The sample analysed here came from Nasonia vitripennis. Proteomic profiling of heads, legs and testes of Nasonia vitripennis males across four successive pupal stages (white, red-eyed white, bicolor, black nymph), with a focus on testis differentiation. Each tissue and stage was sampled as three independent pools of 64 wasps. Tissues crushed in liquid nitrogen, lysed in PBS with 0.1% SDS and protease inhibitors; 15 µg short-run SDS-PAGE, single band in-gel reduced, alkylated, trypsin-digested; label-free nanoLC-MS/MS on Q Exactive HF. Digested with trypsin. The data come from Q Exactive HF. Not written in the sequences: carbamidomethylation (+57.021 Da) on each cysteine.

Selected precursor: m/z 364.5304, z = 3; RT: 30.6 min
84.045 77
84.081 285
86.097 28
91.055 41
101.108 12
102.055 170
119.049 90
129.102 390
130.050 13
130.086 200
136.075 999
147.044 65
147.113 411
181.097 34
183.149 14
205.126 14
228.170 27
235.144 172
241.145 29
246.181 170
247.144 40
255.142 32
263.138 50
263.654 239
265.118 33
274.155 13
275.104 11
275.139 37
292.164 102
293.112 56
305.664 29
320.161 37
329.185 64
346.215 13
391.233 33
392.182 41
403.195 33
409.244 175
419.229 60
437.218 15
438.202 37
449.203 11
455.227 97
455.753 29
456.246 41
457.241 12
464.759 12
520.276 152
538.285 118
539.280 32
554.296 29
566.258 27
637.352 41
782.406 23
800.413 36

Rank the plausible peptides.
YKYVEYVK
Estimated confidence: 0.99

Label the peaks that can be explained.
y_1 +K: 147.113
y_2 +V: 246.181
y_3 +Y: 409.244
y_3 2+: 205.126
y_4 +E: 538.285
y_5 +V: 637.352
y_6 +Y: 800.413
y_7 2+ +K: 464.759
b_2 +YK: 292.164
b_3 +Y: 455.227
b_4 +V: 554.296
y_1-H2O: 129.102
y_1-NH3: 130.086
y_2-H2O: 228.170
y_3-H2O: 391.233
y_4-H2O: 520.276
y_6-H2O: 782.406
y_7-H2O 2+: 455.753
y_7-NH3 2+: 456.246
b_2-H2O: 274.155
b_2-NH3: 275.139
b_3-H2O: 437.218
b_3-NH3: 438.202
int(YV-CO): 235.144
int(YV): 263.138
int(EY-CO): 265.118
int(EY-H2O): 275.104
int(EY): 293.112
int(YVE): 392.182
immonium E-H2O: 84.045
immonium K-NH3: 84.081
immonium K: 101.108
immonium E: 102.055
immonium Y: 136.075

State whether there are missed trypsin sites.
The number of missed sites is 1: after K2.

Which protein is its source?
Uncharacterized protein (100118531, A0A7M6UVR8), residues 333 to 340 (other genes whose proteins hold it: 1).